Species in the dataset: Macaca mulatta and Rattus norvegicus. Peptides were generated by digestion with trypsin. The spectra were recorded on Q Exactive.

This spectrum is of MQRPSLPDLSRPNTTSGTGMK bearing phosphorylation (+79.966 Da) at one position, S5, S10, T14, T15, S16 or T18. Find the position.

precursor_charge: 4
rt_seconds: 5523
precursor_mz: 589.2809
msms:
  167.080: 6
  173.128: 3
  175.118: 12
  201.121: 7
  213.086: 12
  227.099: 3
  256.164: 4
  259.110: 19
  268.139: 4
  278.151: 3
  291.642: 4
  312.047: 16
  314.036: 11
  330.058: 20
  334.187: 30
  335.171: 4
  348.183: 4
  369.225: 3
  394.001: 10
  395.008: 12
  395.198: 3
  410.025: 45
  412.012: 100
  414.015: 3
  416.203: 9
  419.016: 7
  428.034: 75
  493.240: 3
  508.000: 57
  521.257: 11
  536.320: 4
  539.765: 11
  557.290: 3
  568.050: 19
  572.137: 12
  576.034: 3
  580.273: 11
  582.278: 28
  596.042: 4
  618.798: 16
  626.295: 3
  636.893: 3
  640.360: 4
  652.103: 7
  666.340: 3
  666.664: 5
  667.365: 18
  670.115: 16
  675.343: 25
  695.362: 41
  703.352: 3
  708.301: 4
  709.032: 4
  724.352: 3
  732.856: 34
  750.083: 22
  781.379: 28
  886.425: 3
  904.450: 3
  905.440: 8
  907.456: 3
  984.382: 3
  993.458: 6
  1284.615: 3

The site is S5: MQRPS[Phospho]LPDLSRPNTTSGTGMK. It is S5, and not S10, that fits y13²⁺ at 675.343, y14²⁺ at 732.856 and y15²⁺ at 781.379. The ion evidence from y13²⁺ at 675.343, y14²⁺ at 732.856 and y15²⁺ at 781.379 matches a modified S5 and not a modification on T14. Ion evidence (y13²⁺ at 675.343, y14²⁺ at 732.856 and y15²⁺ at 781.379) fits S5, not T15.

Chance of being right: 99%
Ions assigned: 278.151 = y2; 291.642 = b5-H3PO4²⁺; 335.171 = y3; 348.183 = b6-H3PO4²⁺; 416.203 = b3; 493.240 = y5; 521.257 = y15³⁺; 580.273 = y6; 582.278 = b5-H3PO4; 618.798 = y12²⁺; 666.340 = y13-H2O²⁺; 675.343 = y13²⁺; 695.362 = b6-H3PO4; 724.352 = y14-NH3²⁺; 732.856 = y14²⁺; 781.379 = y15²⁺; 993.458 = y10